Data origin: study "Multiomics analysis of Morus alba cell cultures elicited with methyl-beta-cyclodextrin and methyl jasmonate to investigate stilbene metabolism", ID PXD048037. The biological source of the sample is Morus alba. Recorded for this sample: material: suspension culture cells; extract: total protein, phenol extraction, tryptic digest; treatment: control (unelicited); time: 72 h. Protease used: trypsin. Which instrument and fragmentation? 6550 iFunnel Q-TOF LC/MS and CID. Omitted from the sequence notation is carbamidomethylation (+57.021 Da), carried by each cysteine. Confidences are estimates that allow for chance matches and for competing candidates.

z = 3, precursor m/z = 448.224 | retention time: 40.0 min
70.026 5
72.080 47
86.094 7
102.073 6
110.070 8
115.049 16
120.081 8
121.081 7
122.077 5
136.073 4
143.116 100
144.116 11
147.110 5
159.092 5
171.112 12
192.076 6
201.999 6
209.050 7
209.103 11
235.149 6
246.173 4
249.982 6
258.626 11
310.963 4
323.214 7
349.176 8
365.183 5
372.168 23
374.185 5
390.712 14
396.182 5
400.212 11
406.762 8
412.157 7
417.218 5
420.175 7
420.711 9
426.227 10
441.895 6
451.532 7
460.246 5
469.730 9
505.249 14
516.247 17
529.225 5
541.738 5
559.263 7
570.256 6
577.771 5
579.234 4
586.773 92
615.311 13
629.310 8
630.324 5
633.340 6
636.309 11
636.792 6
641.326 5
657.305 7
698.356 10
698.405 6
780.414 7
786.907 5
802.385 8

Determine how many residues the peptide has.
11 residues.

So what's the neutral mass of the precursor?
The neutral mass is 1341.650 Da, from (m/z − 1.00728) × 3.

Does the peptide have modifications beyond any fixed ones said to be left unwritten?
No modification to report.

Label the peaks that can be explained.
m/z 516.247: y4
m/z 258.626: y4²⁺
m/z 615.311: y5
m/z 469.730: y7²⁺
m/z 505.249: y8²⁺
m/z 586.773: y9²⁺
m/z 636.309: y10²⁺
m/z 171.112: b2
m/z 577.771: y9-H2O²⁺
m/z 143.116: a2
m/z 209.103: int. AH
m/z 372.168: int. YAH
m/z 72.080: immonium V
m/z 110.070: immonium H
m/z 136.073: immonium Y
m/z 159.092: immonium W

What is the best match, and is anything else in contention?
#1 AVYAHWVPEDR: 0.99

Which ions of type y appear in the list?
y4, y5, y7, y8, y9 and y10.

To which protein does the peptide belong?
UDP-glucose 6-dehydrogenase (L484_021004, W9R4P1, Morus notabilis), residues 193 to 203; it is shared, with other genes numbering 1.